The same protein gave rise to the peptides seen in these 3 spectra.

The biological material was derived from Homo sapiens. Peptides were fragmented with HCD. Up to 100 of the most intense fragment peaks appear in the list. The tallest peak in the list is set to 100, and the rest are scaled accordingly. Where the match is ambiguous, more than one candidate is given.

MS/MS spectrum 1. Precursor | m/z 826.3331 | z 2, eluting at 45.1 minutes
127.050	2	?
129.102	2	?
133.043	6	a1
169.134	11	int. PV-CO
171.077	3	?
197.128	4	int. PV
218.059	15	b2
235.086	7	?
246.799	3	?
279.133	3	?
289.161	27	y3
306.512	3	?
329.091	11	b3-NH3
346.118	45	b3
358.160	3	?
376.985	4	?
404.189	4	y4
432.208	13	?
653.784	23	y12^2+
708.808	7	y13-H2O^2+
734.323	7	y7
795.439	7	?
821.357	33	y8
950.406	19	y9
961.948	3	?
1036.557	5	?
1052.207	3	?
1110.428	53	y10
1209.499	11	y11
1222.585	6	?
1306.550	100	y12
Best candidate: C[Carbamidomethyl]GQPVC[Carbamidomethyl]ESGC[Carbamidomethyl]LN[Deamidated]GGR, 0.99

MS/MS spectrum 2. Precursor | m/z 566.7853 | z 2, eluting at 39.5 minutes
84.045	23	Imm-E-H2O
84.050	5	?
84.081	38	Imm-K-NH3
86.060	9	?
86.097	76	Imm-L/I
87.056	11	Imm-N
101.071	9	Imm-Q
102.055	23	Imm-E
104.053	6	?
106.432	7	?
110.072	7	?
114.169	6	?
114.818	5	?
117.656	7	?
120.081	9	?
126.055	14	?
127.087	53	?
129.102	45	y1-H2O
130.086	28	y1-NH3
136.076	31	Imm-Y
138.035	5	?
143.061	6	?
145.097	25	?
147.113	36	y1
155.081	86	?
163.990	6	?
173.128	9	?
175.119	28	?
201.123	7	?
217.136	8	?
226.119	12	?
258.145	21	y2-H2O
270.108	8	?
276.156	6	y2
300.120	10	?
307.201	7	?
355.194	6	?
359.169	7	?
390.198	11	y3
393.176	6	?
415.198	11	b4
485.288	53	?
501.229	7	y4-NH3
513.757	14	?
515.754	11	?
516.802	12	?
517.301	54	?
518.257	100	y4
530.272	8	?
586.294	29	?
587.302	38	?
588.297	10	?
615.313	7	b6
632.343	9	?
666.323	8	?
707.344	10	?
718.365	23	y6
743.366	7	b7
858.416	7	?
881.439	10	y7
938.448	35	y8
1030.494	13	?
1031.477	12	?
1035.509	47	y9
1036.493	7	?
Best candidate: PPGYSLQNEK, 0.99

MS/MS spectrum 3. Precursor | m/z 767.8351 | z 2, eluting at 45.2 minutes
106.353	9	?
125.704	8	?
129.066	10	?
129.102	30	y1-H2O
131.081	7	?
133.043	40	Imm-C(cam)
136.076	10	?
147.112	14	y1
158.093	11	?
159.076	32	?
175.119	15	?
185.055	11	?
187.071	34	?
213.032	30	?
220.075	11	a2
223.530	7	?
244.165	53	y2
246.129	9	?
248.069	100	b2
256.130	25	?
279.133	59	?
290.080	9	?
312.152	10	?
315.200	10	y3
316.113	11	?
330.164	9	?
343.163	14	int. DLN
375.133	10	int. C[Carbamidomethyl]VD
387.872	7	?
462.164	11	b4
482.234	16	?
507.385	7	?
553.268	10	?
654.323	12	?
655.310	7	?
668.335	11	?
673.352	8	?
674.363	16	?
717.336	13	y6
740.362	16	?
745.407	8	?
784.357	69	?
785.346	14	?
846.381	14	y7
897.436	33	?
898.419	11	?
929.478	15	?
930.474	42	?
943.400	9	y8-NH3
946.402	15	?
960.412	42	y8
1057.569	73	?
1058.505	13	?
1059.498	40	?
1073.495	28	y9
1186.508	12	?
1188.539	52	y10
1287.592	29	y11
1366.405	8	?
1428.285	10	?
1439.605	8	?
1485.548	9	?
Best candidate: SC[Carbamidomethyl]VDLNEC[Carbamidomethyl]NQAPK, 0.99

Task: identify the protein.
Fibrillin-1 (FBN1, P35555).